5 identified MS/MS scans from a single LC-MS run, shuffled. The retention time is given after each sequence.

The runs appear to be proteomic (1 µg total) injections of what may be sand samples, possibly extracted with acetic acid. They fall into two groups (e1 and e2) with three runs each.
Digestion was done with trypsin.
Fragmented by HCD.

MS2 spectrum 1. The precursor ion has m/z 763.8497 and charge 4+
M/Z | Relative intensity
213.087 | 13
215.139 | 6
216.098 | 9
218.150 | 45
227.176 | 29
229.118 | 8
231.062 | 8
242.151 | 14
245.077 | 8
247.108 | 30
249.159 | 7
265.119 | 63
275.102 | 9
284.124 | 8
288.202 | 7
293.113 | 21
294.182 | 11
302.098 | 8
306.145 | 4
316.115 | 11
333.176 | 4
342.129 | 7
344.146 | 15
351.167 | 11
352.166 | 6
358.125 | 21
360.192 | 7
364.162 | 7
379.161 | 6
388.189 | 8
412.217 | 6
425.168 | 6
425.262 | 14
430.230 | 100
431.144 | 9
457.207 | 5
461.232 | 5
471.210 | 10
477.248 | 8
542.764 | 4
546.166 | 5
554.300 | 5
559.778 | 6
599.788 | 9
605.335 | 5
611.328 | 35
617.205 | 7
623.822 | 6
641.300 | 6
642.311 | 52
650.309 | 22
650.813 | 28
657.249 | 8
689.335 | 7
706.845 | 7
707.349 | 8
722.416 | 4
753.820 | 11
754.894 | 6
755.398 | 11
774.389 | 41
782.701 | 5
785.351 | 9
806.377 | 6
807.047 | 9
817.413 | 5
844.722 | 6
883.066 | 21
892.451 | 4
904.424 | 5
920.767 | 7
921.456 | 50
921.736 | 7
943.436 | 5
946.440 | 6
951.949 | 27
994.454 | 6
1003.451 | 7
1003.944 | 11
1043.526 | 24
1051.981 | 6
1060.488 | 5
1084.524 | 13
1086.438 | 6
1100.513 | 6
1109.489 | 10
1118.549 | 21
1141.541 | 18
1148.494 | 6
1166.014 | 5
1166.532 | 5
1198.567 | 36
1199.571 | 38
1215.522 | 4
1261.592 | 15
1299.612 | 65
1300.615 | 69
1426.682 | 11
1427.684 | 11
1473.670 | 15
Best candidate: EYIDDAEDAKPEDWEKPEHIPDPDAK (99%)
Peak labels:
218.150 → y2
265.119 → a2
275.102 → b2-H2O
284.124 → internal PDA
293.113 → b2
302.098 → internal DDA
316.115 → internal DAE
333.176 → y3
342.129 → internal PED
344.146 → internal IDD
364.162 → internal PEH
388.189 → b3-H2O
412.217 → y4-H2O
425.168 → internal PDPD
430.230 → y4
431.144 → internal DDAE
477.248 → internal PEHI
559.778 → y10(2+)
623.822 → y11(2+)
642.311 → y6
657.249 → internal PEDWE
755.398 → y7
782.701 → y20(3+)
785.351 → internal PEDWEK
806.377 → y21(3+)
844.722 → y22(3+)
883.066 → y23(3+)
892.451 → y8
920.767 → y24(3+)
943.436 → y16-NH3(2+)
951.949 → y16(2+)
1100.513 → y19-NH3(2+)
1118.549 → y10
Elution time: 44.6 minutes

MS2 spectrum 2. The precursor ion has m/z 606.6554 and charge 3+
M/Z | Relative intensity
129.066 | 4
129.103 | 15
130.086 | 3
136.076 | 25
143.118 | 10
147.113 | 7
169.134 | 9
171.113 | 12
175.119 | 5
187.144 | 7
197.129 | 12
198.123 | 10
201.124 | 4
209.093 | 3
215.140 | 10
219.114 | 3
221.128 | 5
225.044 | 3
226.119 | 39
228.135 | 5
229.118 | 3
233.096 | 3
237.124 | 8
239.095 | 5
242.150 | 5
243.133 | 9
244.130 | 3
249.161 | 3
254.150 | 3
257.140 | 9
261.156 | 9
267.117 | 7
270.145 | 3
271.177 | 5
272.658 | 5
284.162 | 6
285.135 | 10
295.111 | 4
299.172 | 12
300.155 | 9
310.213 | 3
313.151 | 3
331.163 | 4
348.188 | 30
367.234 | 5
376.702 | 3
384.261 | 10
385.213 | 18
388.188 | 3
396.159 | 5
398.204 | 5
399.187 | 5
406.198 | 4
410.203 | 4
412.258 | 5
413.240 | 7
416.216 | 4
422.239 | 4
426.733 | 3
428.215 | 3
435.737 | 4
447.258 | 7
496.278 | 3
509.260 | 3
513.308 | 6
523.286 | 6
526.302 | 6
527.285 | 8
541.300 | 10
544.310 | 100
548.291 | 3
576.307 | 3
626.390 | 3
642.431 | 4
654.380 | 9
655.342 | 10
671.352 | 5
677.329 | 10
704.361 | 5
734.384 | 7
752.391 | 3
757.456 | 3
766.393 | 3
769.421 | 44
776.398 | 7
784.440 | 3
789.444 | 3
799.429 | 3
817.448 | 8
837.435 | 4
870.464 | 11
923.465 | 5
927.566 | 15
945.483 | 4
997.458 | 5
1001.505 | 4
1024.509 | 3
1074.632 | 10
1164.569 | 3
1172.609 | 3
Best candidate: AGLGIEIYMTPQPVSNK (99%)
Peak labels:
129.066 → b2
129.103 → y1-H2O
130.086 → y1-NH3
136.076 → immonium Y
143.118 → internal GL-CO
147.113 → y1
169.134 → internal PV-CO
171.113 → internal GL
197.129 → internal PV
198.123 → internal PQ-CO
215.140 → internal IE-CO
226.119 → internal PQ
228.135 → internal GLG
233.096 → internal MT
242.150 → b3
243.133 → internal IE
244.130 → y2-NH3
261.156 → y2
267.117 → internal YM-CO
271.177 → a4
272.658 → y5(2+)
284.162 → internal PVS
295.111 → internal YM
299.172 → b4
300.155 → internal GIE
331.163 → y3-NH3
348.188 → y3
376.702 → y7-NH3(2+)
384.261 → a5
385.213 → y7(2+)
388.188 → internal EIY-H2O
396.159 → internal YMT
398.204 → internal PVSN
406.198 → internal EIY
412.258 → b5
413.240 → internal LGIE
422.239 → internal PQPV
426.733 → y8-H2O(2+)
435.737 → y8(2+)
447.258 → y4
523.286 → b6-H2O
526.302 → y5-H2O
527.285 → y5-NH3
541.300 → b6
544.310 → y5
626.390 → a7
654.380 → b7
655.342 → y6-NH3
752.391 → y7-NH3
769.421 → y7
799.429 → b8-H2O
817.448 → b8
870.464 → y8
1001.505 → y9
1164.569 → y10
Elution time: 57.9 minutes

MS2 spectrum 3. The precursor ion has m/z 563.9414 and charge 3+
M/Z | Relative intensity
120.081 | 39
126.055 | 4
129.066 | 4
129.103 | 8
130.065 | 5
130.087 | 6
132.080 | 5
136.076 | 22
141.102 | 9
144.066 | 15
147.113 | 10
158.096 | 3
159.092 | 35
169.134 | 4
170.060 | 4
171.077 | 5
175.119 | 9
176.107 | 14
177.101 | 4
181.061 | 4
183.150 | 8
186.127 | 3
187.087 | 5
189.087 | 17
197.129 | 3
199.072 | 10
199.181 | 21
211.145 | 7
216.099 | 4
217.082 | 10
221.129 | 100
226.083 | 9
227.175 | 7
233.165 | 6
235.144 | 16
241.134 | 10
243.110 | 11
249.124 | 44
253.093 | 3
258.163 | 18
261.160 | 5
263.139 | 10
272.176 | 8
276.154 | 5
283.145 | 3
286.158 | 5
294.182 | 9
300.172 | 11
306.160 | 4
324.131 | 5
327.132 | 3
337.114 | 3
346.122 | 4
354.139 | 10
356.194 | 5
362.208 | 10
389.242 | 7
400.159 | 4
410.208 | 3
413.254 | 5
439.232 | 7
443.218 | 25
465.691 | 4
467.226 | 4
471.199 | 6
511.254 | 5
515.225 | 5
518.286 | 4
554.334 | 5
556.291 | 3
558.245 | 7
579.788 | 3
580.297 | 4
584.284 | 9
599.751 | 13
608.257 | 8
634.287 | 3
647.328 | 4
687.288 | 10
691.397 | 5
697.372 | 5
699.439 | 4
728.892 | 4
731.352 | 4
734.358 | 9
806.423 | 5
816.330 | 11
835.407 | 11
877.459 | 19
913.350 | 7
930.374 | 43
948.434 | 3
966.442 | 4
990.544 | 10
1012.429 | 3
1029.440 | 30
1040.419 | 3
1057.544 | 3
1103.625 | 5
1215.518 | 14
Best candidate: TFLIWVNEEDHMR (99%)
Peak labels:
120.081 → immonium F
159.092 → immonium W
175.119 → y1
199.181 → internal LI-CO
221.129 → a2
227.175 → internal LI
233.165 → internal FL-CO
249.124 → b2
253.093 → internal DH
261.160 → internal FL
272.176 → internal IW-CO
300.172 → internal IW
306.160 → y2
362.208 → b3
400.159 → y6-NH3(2+)
413.254 → internal LIW
443.218 → y3
465.691 → y7(2+)
515.225 → y8(2+)
558.245 → y4
599.751 → y9-NH3(2+)
687.288 → y5
816.330 → y6
913.350 → y7-NH3
930.374 → y7
1029.440 → y8
1215.518 → y9
Probably mixed in: VYFTPLMTSEELEK/3 at m/z 562.95, with y1 147.113, b2 263.139, y2 276.154, y3 389.242, b3 410.208, b4 511.254, y4 518.286, y5 647.328, y6 734.358, y7 835.407, y8 966.442
Elution time: 58.9 minutes

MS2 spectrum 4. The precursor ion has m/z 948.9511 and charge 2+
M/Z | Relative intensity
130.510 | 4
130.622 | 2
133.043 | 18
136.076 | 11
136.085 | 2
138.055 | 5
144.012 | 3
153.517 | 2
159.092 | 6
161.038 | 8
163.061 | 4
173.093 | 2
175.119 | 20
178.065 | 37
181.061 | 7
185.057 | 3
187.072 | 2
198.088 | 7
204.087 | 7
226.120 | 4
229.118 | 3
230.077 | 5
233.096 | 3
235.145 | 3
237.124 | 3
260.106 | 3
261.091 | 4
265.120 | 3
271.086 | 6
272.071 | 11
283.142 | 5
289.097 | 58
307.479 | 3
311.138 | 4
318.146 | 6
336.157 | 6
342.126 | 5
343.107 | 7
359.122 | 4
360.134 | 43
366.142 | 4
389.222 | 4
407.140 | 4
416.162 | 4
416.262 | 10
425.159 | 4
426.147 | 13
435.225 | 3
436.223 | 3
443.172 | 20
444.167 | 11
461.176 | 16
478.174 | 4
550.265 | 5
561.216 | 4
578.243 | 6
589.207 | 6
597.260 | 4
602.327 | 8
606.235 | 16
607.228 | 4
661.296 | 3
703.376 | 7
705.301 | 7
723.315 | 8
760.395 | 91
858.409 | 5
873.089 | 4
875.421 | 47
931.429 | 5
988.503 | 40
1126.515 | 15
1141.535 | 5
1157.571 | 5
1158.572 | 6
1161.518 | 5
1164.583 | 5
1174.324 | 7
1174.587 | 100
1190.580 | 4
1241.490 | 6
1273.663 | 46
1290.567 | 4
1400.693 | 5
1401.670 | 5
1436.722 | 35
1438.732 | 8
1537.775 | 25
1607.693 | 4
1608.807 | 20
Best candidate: C[Carbamidomethyl]QATYVWIDGTGEQLR (99%)
Peak labels:
133.043 → a1
136.076 → immonium Y
159.092 → immonium W
173.093 → internal AT
175.119 → y1
187.072 → internal GE
229.118 → internal ID
237.124 → internal TY-CO
265.120 → internal TY
271.086 → b2-H2O
272.071 → b2-NH3
289.097 → b2
318.146 → internal ATY-H2O
336.157 → internal ATY
342.126 → b3-H2O
343.107 → b3-NH3
360.134 → b3
416.262 → y3
435.225 → internal ATYV
443.172 → b4-H2O
461.176 → b4
550.265 → internal TYVW
602.327 → y5
606.235 → b5-H2O
703.376 → y6
705.301 → b6-H2O
723.315 → b6
760.395 → y7
875.421 → y8
988.503 → y9
1157.571 → y10-NH3
1158.572 → y10-NH3 M+1
1174.587 → y10
1273.663 → y11
1436.722 → y12
1537.775 → y13
1608.807 → y14
Elution time: 52.0 minutes

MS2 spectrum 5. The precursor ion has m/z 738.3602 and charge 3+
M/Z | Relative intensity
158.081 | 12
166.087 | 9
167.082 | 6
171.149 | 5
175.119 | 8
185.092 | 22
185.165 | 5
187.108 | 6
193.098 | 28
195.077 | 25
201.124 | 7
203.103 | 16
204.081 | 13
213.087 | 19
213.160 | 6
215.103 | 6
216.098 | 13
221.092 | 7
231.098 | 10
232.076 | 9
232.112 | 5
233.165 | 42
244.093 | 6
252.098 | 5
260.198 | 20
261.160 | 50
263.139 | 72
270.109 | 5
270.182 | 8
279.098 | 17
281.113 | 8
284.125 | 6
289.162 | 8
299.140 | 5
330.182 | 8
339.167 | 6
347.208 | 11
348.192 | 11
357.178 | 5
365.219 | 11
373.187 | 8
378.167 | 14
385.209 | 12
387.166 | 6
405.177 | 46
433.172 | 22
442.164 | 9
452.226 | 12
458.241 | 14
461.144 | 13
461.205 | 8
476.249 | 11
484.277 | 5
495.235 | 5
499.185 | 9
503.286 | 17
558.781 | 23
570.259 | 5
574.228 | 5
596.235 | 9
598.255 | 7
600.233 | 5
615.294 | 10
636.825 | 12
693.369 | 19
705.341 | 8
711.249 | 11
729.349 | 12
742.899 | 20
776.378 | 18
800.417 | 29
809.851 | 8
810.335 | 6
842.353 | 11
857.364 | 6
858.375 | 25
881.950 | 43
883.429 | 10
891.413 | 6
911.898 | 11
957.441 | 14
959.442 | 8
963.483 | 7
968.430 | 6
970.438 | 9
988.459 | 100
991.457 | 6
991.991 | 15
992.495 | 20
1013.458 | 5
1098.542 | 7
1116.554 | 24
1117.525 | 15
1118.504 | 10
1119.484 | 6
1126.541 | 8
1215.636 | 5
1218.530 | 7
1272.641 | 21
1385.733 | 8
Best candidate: ETGYYDVLGVKPDASDNELK (99%)
Peak labels:
203.103 → a2
213.087 → b2-H2O
231.098 → b2
260.198 → y2
270.109 → b3-H2O
270.182 → internal VLG
284.125 → internal PDA
339.167 → internal NEL-H2O
357.178 → internal NEL
378.167 → internal YDV
385.209 → internal DVLG
433.172 → b4-H2O
442.164 → internal YYD
499.185 → internal GYYD
503.286 → y4
558.781 → y10(2+)
596.235 → b5-H2O
636.825 → y12(2+)
693.369 → y13(2+)
705.341 → y6
742.899 → y14(2+)
776.378 → y7
800.417 → y15(2+)
810.335 → b7-H2O
881.950 → y16(2+)
891.413 → y8
963.483 → y17(2+)
968.430 → b18-H2O(2+)
970.438 → y9-H2O
988.459 → y9
991.991 → y18(2+)
992.495 → y18(2+) M+1
1098.542 → y10-H2O
1116.554 → y10
1215.636 → y11
1272.641 → y12
1385.733 → y13
Elution time: 49.2 minutes